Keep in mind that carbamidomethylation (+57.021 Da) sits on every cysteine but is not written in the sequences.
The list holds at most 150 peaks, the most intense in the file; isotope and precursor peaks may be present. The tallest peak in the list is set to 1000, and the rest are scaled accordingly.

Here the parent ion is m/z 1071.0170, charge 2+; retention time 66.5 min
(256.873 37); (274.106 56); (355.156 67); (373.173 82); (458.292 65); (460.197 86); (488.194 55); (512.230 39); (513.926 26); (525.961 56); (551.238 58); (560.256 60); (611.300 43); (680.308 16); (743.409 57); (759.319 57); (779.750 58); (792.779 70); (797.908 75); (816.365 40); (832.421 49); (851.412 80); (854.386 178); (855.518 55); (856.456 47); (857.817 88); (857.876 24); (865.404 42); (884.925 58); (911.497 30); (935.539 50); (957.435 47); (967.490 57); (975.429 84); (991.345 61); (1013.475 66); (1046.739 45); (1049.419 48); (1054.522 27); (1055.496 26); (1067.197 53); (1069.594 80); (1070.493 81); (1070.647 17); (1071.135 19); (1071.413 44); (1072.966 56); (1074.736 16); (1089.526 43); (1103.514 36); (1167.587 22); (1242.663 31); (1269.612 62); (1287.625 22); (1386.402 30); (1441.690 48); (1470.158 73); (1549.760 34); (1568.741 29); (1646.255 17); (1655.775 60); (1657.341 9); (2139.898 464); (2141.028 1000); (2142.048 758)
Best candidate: GSEVLSQDGTLSIQDVSYDK
Estimated confidence: firm
Runners-up: none
PTMs: none | Elemental formula: C90H145N23O37 | Precursor mass error: +1.1 ppm | Intensity explained: 49% | Cleavages seen: 11 of 19 | Source protein: Basal cell adhesion molecule (Lutheran blood group) (bcam, A0A8D0A3A4) | Position in protein: 381-400 | Observed mass: 2140.019 Da
Annotated peaks: b(3) at 274.106; b(4)-H2O at 355.156; b(4) at 373.173; y(4) at 512.230; y(5) at 611.300; b(8) at 816.365; y(7) at 854.386; y(16)²⁺ at 884.925; b(10)-NH3 at 957.435; y(8) at 967.490; y(9) at 1054.522; y(10) at 1167.587; b(13)-H2O at 1269.612; b(13) at 1287.625; y(14) at 1568.741; y(15) at 1655.775; parent at 2141.028; parent+i at 2142.048

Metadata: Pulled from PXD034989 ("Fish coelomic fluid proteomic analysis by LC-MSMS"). The protease used was trypsin. Which instrument? timsTOF Pro.